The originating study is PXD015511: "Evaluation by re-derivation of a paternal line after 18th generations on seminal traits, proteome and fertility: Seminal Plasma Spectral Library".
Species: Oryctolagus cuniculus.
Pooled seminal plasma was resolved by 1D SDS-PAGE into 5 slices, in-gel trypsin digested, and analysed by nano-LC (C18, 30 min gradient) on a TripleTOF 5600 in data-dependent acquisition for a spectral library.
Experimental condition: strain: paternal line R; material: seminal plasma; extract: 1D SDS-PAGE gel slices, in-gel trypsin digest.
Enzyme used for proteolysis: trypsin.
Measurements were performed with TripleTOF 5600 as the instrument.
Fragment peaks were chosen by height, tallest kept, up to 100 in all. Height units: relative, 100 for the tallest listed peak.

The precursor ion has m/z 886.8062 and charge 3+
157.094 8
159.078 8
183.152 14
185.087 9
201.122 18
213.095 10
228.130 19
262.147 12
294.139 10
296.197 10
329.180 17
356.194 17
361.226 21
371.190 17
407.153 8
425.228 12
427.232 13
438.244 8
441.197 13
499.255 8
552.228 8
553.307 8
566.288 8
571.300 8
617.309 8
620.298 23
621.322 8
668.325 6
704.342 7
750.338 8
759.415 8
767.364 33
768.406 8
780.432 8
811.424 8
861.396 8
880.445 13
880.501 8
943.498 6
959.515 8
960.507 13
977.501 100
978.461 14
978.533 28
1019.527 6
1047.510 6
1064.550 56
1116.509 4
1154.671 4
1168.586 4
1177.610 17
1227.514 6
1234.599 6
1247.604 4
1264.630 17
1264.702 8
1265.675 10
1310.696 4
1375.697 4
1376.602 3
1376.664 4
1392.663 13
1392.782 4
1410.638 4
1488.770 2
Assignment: GVALNQLSLQELQSISPLFSGDVSR [highly likely]
Modified residues: none
Molecular formula: C116H192N32O39
Calculated mass: 2657.4024 Da
Precursor error: -2.1 ppm
Intensity explained: 51%
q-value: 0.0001
Neutral mass: 2657.397 Da
Peak identities: b2 157.094 | int. LS 201.122 | b3 228.130 | y2 262.147 | int. QLS 329.180 | y3 361.226 | int. LQE 371.190 | int. FSGD 407.153 | b6-17 566.288 | y6 620.298 | y7-17 750.338 | y7 767.364 | y8 880.445 | y9 977.501 | y10-17 1047.510 | y10 1064.550 | y11 1177.610 | y12-17 1247.604 | y12 1264.630 | y13-17 1375.697 | y14-17 1488.770